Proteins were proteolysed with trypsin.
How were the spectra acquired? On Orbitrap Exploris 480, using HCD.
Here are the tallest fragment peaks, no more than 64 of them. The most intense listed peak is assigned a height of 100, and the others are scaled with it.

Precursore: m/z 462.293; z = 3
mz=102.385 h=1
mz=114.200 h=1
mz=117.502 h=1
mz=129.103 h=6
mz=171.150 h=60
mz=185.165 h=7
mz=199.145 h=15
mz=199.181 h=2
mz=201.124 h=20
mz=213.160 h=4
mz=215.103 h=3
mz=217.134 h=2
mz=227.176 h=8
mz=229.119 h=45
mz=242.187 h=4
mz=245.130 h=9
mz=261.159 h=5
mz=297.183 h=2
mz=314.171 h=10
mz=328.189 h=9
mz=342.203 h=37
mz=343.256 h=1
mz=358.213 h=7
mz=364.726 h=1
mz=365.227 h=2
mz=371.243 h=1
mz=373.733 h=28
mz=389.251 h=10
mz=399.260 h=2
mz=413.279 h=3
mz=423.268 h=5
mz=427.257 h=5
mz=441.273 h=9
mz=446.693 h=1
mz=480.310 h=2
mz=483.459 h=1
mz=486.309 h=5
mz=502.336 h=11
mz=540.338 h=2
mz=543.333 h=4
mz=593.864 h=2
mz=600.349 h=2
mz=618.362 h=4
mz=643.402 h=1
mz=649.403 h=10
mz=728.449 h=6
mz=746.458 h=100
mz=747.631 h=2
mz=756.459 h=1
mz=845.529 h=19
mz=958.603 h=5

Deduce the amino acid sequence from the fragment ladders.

With a charge of 3+, the precursor at m/z 462.293 amounts to 1383.857 Da as a neutral molecule.

Take water plus a proton (19.018) as the start and read the y series from the C-terminus:
y 261.159: +242.141 = a gap consistent with E + L/I, or K + N
y 389.251: +128.092 = K
y 502.336: +113.085 = L/I
y 649.403: +147.067 = F
y 746.458: +97.055 = P
y 845.529: +99.071 = V
y 958.603: +113.074 = L/I
The last y ion falls 426.26 short of MH+, which corresponds to an open gap

The b series is read from the N-terminus and starts from a proton (1.007):
b2 199.145: +198.138 = a gap consistent with V + V
b3 314.171: +115.026 = D
b4 427.257: +113.086 = L/I
b5 540.338: +113.081 = L/I

That gives [198.138]DLLVPFLK[242.141]; these steps do not settle the rest. Any L could be I.

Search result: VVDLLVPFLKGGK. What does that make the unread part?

198.138 Da is VV, whose residues add up to 198.137.
242.141 Da is GGK, whose residues add up to 242.138.
Total: 1383.849 Da calculated, 1383.857 Da from the precursor.

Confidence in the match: confident
Explained peaks:
* 261.159 = y3
* 389.251 = y4
* 502.336 = y5
* 649.403 = y6
* 746.458 = y7
* 373.733 = y7^2+
* 845.529 = y8
* 423.268 = y8^2+
* 958.603 = y9
* 593.864 = y11^2+
* 643.402 = y12^2+
* 199.145 = b2
* 314.171 = b3
* 427.257 = b4
* 540.338 = b5
* 129.103 = y1-H2O
* 371.243 = y4-H2O
* 171.150 = a2
* 399.260 = a4
* 185.165 = internal LV-CO
* 199.181 = internal LL-CO
* 201.124 = internal DL-CO
* 213.160 = internal LV
* 215.103 = internal VD
* 217.134 = internal PF-CO
* 227.176 = internal LL
* 229.119 = internal DL
* 242.187 = internal LK
* 245.130 = internal PF
* 328.189 = internal VDL
* 342.203 = internal DLL
* 358.213 = internal PFL
* 441.273 = internal VDLL
* 486.309 = internal PFLK
* 543.333 = internal PFLKG
* 600.349 = internal PFLKGG